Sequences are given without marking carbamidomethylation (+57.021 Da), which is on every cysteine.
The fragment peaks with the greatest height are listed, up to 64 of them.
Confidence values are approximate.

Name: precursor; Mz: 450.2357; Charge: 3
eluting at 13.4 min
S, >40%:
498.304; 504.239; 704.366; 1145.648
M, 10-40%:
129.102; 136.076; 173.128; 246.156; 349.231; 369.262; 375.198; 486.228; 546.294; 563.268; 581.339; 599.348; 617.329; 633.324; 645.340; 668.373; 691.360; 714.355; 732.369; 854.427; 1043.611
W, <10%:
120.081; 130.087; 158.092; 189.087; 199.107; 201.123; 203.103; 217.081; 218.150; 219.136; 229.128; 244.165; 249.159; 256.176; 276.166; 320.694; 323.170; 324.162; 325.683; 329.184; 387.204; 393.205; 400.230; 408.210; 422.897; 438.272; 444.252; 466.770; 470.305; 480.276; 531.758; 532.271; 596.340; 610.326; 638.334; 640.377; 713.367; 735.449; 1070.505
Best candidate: RVLEM(ox)SLEEAR
Estimated probability: 99%
Not ruled out: none
Elemental formula: C55H97N17O20S
Monoisotopic mass: 1347.6816 Da
Explained intensity: 56%
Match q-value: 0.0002
Protein match: Clp R domain-containing protein (CHLRE_43g760497v5, A0A2K3CMT5)
Neutral mass: 1347.685 Da
Matched peaks:
120.081 → b2-NH3(2+)
158.092 → y1-NH3
173.128 → SL-CO internal
201.123 → SL internal
229.128 → y2-NH3
246.156 → y2
256.176 → b2
323.170 → b5(2+)
369.262 → b3
375.198 → y3
470.305 → a4
486.228 → y4-H2O
498.304 → b4
504.239 → y4
581.339 → b5-CH4SO
617.329 → y5
645.340 → b5
668.373 → b6-CH4SO
704.366 → y6
714.355 → b6-H2O
732.369 → b6

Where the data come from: Source species: Chlamydomonas reinhardtii. Sample details: material: cells, membrane-enriched pellet; treatment: UV-B; time: 16 h; medium: High Salt Medium. The peptides come from proteins digested with trypsin. Recorded on Q Exactive HF.